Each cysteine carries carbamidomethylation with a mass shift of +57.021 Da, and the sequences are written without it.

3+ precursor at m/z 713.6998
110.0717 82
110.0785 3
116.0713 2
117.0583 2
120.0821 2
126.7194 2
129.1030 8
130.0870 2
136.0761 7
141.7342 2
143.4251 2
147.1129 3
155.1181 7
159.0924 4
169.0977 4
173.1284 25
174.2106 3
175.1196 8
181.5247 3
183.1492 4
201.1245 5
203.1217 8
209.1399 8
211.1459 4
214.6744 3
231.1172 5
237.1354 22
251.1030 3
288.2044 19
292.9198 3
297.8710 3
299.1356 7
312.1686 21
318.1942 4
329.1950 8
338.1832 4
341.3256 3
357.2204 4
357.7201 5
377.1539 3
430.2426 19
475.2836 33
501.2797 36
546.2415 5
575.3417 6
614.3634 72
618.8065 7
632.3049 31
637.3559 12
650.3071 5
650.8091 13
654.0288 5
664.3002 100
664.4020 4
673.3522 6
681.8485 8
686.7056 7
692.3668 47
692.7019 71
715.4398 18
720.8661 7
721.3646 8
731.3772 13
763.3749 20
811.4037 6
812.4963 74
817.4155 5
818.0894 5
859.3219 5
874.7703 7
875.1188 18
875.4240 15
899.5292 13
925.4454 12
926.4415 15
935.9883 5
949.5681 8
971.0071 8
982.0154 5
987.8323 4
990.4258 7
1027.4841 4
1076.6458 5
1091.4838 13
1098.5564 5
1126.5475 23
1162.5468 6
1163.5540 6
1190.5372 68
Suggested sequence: DDIM[+15.9949]RLDDTVHVVIATPGR
Match confidence: 0.99
Chemical formula: C90H151N27O31S
Matched intensity: 67%
Protein match: Probable ATP-dependent RNA helicase DDX6 (DDX6, P26196)
Organism: Homo sapiens
Measured neutral mass: 2138.078 Da
Stretches of unproven order: D1-D8, P17-G18
Assignments:
- imm(H), 110.07
- int TV-CO, 173.13
- y1, 175.12
- int TV, 201.12
- int VH-CO, 209.14
- int VH, 237.14
- y3-NH3, 312.17
- y3, 329.20
- int TVH, 338.18
- y7^2+, 357.22
- y4, 430.24
- y9^2+, 475.28
- y5, 501.28
- b9^2+, 546.24
- y11^2+, 575.34
- y6, 614.36
- b11^2+, 664.30
- y13-NH3^2+, 681.85
- parent-CH4SO^3+, 692.37
- parent-CH4SO^3+ isotope, 692.70
- b13^2+, 763.37
- b14-NH3^2+, 811.40
- y8, 812.50
- y9, 949.57
- b8, 990.43
- b9, 1091.48
- b10-CH4SO, 1126.55
- a10, 1162.55
- a10 isotope, 1163.55
- b10, 1190.54

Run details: Sample source (organism): Homo sapiens. Enzyme used for proteolysis: trypsin. The fragments were produced by HCD.